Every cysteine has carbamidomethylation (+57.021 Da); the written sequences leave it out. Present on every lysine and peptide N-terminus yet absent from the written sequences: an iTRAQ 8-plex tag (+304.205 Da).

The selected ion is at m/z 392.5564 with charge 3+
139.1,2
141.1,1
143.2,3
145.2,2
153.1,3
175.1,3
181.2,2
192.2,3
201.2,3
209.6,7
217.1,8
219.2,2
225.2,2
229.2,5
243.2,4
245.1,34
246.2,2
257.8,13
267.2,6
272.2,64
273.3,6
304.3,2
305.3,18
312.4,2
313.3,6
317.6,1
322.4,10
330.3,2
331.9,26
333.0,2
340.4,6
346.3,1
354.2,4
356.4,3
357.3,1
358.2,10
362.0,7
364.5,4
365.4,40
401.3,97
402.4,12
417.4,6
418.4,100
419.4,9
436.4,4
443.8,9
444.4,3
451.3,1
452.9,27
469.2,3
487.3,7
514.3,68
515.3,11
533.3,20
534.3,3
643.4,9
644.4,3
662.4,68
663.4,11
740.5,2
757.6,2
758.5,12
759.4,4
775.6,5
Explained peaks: [(175.1, "y1+"), (272.2, "y2+"), (401.3, "y3+"), (514.3, "y4+"), (257.8, "y4++"), (643.4, "y5+"), (322.4, "y5++"), (758.5, "y6+"), (418.4, "b1+"), (533.3, "b2+"), (662.4, "b3+"), (331.9, "b3++"), (775.6, "b4+"), (452.9, "b5++"), (740.5, "y6-H2O+"), (443.8, "b5-H2O++"), (402.4, "y3+ M+1"), (419.4, "b1+ M+1"), (515.3, "y4+ M+1"), (534.3, "b2+ M+1"), (663.4, "b3+ M+1"), (759.4, "y6+ M+1")]
Candidate sequences:
  IDELEPR (near certain, 99%)
Elemental formula: C44[13C]7H86N13[15N]O17; Calculated mass: 1174.6501 Da; Precursor mass error: -2.3 ppm; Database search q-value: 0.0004; Protein: Glucosidase II alpha subunit (Ganab, D3ZAN3); Residues the ladder does not order: none

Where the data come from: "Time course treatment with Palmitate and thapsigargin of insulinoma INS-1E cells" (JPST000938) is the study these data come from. The sample derives from Rattus rattus. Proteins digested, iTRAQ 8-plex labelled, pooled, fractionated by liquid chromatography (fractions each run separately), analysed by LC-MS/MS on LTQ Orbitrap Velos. The sample: material: INS-1E insulinoma cells; strain: INS-1E. For digestion, trypsin was used. Fragmentation: CID; instrument: LTQ Orbitrap Velos. Fragment tolerance: 0.5 m/z.